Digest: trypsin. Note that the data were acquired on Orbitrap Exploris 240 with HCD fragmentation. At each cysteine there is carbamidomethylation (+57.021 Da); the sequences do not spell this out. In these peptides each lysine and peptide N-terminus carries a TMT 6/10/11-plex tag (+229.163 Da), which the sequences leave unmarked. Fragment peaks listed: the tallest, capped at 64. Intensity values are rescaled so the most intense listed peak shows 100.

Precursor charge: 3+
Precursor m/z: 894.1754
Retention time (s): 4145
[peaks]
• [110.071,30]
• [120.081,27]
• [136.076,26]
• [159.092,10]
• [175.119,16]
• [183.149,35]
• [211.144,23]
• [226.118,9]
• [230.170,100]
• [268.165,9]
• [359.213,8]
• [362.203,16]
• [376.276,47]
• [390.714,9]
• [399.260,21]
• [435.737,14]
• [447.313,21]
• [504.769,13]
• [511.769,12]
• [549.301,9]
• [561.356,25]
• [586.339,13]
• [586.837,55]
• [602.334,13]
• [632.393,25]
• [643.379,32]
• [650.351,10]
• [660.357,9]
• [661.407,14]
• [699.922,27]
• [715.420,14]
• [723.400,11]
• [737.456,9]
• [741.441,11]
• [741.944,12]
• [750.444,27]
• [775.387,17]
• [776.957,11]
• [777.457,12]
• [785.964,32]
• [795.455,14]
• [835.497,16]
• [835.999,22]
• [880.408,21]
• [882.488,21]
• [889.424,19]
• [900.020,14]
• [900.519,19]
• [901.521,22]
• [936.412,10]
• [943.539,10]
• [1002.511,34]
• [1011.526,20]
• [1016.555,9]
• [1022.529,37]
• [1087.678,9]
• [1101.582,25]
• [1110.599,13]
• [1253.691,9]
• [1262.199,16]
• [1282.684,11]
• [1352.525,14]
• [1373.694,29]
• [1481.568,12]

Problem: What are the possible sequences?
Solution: ENLNKDLLTAVESYANAK
Confidence in the match: 99%

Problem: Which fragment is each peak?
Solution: 136.076 [immonium Y]; 230.170 [intact tag]; 359.213 [b1]; 376.276 [y1]; 399.260 [int LLTA]; 447.313 [y2]; 561.356 [y3]; 586.339 [b3]; 586.837 [b6^2]; 632.393 [y4]; 643.379 [b7^2]; 699.922 [b8^2]; 741.441 [b9-H2O^2]; 741.944 [b9-H2O^2 M+1]; 750.444 [b9^2]; 776.957 [b10-H2O^2]; 777.457 [b10-NH3^2]; 785.964 [b10^2]; 795.455 [y5]; 835.497 [b11^2]; 835.999 [b11^2 M+1]; 882.488 [y6]; 900.020 [b12^2]; 900.519 [b12^2 M+1]; 943.539 [b13^2]; 1011.526 [y7]; 1016.555 [b14-NH3^2]; 1110.599 [y8]; 1282.684 [y10]

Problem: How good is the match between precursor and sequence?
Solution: Calc. m/z 894.1757, error -0.3 ppm.